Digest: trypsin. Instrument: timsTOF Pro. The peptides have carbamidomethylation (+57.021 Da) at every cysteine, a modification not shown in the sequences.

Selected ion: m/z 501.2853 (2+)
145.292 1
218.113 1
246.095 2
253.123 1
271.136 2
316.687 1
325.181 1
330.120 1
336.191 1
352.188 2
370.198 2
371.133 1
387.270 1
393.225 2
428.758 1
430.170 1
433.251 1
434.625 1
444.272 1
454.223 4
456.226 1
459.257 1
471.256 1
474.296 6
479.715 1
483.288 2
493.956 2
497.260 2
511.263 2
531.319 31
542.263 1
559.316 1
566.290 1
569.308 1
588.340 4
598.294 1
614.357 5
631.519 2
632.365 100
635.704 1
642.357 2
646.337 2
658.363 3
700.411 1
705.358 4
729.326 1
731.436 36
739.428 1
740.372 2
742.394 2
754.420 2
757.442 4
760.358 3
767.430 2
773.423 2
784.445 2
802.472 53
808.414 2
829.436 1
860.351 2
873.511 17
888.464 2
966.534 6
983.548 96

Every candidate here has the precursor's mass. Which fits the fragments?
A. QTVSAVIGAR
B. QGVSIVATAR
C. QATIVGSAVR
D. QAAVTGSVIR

QAAVTGSVIR, labeled D.

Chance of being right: 99%
What each peak is: b3-H2O+ 253.12 | b3+ 271.14 | y6++ 316.69 | b4-H2O+ 352.19 | b4+ 370.20 | y3+ 387.27 | y8-NH3++ 393.23 | b5-NH3+ 454.22 | b5+ 471.26 | y4+ 474.30 | y5+ 531.32 | y6-H2O+ 614.36 | y6+ 632.37 | y7+ 731.44 | y8+ 802.47 | y9+ 873.51